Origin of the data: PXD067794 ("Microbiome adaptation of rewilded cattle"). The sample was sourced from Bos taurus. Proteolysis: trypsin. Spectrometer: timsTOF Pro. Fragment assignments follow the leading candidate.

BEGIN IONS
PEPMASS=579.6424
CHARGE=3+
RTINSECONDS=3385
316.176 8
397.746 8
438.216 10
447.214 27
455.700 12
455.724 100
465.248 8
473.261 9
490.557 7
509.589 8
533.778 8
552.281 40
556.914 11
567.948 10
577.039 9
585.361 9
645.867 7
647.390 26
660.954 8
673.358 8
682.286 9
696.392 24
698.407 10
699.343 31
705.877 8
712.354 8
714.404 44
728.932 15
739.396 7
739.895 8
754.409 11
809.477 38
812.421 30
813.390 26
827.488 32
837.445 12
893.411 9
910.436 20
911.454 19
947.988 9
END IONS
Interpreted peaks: 465.248 -> y4 | 552.281 -> y5 +S | 699.343 -> y6 +F | 813.390 -> y7 +N | 910.436 -> y8 +P | 455.724 -> y8++ | 714.404 -> b6 | 827.488 -> b7 +I | 893.411 -> y8-NH3 | 447.214 -> y8-NH3++ | 739.396 -> y13-NH3++ | 696.392 -> b6-H2O | 809.477 -> b7-H2O | 739.895 -> y13-NH3++ 13C
Possible identities:
#1 ELEKITIPNFSGNFK (confidence 90%)
Theoretical neutral mass: 1735.9145 Da
Error: -5.2 ppm
Cleavages seen: 6 of 14
Species: Bos taurus
Measured neutral mass: 1735.905 Da